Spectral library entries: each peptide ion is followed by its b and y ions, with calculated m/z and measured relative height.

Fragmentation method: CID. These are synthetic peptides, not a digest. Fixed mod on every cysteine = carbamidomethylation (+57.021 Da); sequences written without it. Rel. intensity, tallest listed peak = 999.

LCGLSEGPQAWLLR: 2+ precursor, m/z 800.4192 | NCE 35
274.122 80 b2
288.203 60 y2
331.143 190 b3
401.287 220 y3
442.261 20 y7^2
444.228 130 b4
470.772 20 y8^2
531.260 60 b5
535.293 20 y9^2
578.809 30 y10^2
587.366 330 y4
635.351 50 y11^2
658.404 170 y5
660.302 150 b6
663.862 60 y12^2
717.324 140 b7
743.877 150 y13^2
786.462 150 y6
883.515 470 y7
940.536 999 y8
942.435 110 b9
1013.472 150 b10
1069.579 360 y9
1156.611 809 y10
1199.551 140 b11
1269.695 80 y11
1312.635 70 b12
1326.716 380 y12
1425.719 120 b13

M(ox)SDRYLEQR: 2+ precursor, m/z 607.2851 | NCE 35
175.119 30 y1
303.178 999 y2
432.738 699 y6^2
456.200 20 b7^2
490.251 50 y7^2
506.203 40 b4
533.767 30 y8^2
545.304 60 y4
669.266 20 b5
708.367 110 y5
782.350 110 b6
911.393 939 b7
1039.451 110 b8

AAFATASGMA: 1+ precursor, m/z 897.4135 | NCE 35
436.186 24 y5
462.235 36 b5
533.272 95 b6
537.234 48 y6
608.271 36 y7
620.304 107 b7
677.325 309 b8
755.339 71 y8
808.366 999 b9
826.376 48 y9

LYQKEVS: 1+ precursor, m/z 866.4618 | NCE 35
277.155 10 b2
405.213 90 b3
462.256 70 y4
533.308 100 b4
590.314 40 y5
662.351 370 b5
761.419 999 b6

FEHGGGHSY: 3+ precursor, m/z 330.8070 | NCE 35
182.081 150 y1
207.592 90 b3^2
236.103 20 b4^2
260.611 20 y5^2
264.614 10 b5^2
269.113 300 y2
277.118 60 b2
289.122 170 y6^2
357.651 120 y7^2
361.654 480 b7^2
405.170 350 b8^2
406.172 110 y3
414.177 999 b3
422.173 679 y8^2
463.194 30 y4
520.215 20 y5
577.237 60 y6

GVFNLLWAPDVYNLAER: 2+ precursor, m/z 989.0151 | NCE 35
375.199 20 y3
531.293 30 b5
602.326 30 y5
644.377 60 b6
765.389 70 y6
830.456 150 b7
864.457 20 y7
901.493 340 b8
910.970 20 y15^2
979.484 20 y8
1076.537 999 y9
1147.574 629 y10
1212.641 30 b11
1333.654 410 y11
1375.704 20 b12
1446.738 110 y12
1602.832 10 b14

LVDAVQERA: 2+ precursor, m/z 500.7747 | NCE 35
213.160 210 b2
246.156 50 y2
301.666 20 y5^2
328.187 120 b3
375.199 120 y3
394.698 30 y7^2
399.224 230 b4
444.233 40 y8^2
456.251 430 b8^2
602.326 230 y5
626.351 60 b6
673.363 160 y6
755.393 40 b7
788.390 999 y7
887.458 20 y8

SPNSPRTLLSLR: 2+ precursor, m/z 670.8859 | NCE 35
288.203 97 y2
299.135 113 b3
351.729 64 y6^2
370.688 16 b7^2
375.235 226 y3
386.167 177 b4
427.230 64 b8^2
429.780 16 y7^2
478.306 516 y8^2
483.220 48 b5
483.772 64 b9^2
488.319 242 y4
521.822 612 y9^2
527.288 81 b10^2
578.844 338 y10^2
583.830 177 b11^2
601.403 274 y5
627.370 387 y11^2
639.321 483 b6
702.451 548 y6
740.369 81 b7
853.453 226 b8
858.552 32 y7
955.605 64 y8
966.537 580 b9
1042.637 48 y9
1053.569 419 b10
1166.653 999 b11

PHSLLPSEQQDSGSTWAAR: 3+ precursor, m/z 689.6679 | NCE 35
235.119 50 b2
246.156 40 y2
317.193 80 y3
322.151 10 b3
366.706 10 b7^2
418.206 20 y8^2
431.227 20 b8^2
435.235 40 b4
495.256 90 b9^2
503.272 170 y4
539.749 60 y10^2
548.319 609 b5
559.285 140 b10^2
604.320 200 y5
616.799 200 b11^2
645.372 30 b6
660.315 220 b12^2
668.300 50 y12^2
732.404 90 b7
748.374 220 y7
760.342 999 y14^2
782.866 60 b15^2
816.884 100 y15^2
835.406 250 y8
861.446 120 b8
875.905 70 b16^2
911.424 80 b17^2
916.942 20 y17^2
946.942 70 b18^2
950.433 290 y9
989.505 90 b9
1078.491 100 y10
1117.564 20 b10

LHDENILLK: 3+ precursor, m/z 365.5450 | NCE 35
147.113 170 y1
187.144 70 y3^2
243.686 100 y4^2
248.114 20 b4^2
251.150 50 b2
260.197 420 y2
300.708 90 y5^2
305.135 120 b5^2
373.281 999 y3
418.219 140 b7^2
422.742 20 y7^2
474.761 50 b8^2
486.365 160 y4
491.272 160 y8^2
495.220 60 b4
600.408 20 y5
609.263 200 b5
722.347 70 b6

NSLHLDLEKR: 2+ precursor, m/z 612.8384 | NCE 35
175.119 115 y1
202.082 38 b2
283.158 77 b5^2
303.214 653 y2
315.166 154 b3
340.672 115 b6^2
432.257 115 y3
452.225 384 b4
455.759 999 y7^2
461.735 38 b8^2
512.301 500 y8^2
525.783 115 b9^2
545.341 577 y4
555.817 461 y9^2
565.309 307 b5
660.367 730 y5
680.336 346 b6
773.452 960 y6
793.420 154 b7
910.510 730 y7
922.463 692 b8
1023.595 38 y8
1050.558 269 b9